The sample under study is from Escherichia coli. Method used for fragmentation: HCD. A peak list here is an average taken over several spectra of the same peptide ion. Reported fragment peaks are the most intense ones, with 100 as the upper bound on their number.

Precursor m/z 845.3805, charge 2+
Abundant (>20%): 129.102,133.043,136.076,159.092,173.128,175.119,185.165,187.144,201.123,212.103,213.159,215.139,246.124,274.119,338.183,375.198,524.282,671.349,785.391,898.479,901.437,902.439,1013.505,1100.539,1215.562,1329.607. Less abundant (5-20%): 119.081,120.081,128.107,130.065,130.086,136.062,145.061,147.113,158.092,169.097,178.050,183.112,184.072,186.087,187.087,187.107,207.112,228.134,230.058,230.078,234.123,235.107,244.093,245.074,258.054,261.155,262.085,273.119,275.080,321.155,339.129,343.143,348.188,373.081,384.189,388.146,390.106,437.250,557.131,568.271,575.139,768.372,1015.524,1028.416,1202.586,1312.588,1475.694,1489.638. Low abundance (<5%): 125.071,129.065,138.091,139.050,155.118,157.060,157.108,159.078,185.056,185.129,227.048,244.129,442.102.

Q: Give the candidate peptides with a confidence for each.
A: VTC[Carbamidomethyl]NDSDINFSVYR
P(correct): 99%

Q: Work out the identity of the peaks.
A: 120.08 immonium F; 133.04 immonium C(cam); 136.08 immonium Y; 157.11 y1-H2O+; 158.09 y1-NH3+; 173.13 a2+; 175.12 y1+; 183.11 b2-H2O+; 201.12 b2+; 321.16 y2-NH3+; 338.18 y2+; 343.14 b3-H2O+; 375.20 INF internal; 390.11 C[Carbamidomethyl]ND internal; 437.25 y3+; 524.28 y4+; 671.35 y5+; 768.37 y6-NH3+; 785.39 y6+; 898.48 y7+; 1013.51 y8+; 1100.54 y9+; 1215.56 y10+; 1312.59 y11-NH3+; 1329.61 y11+; 1489.64 y12+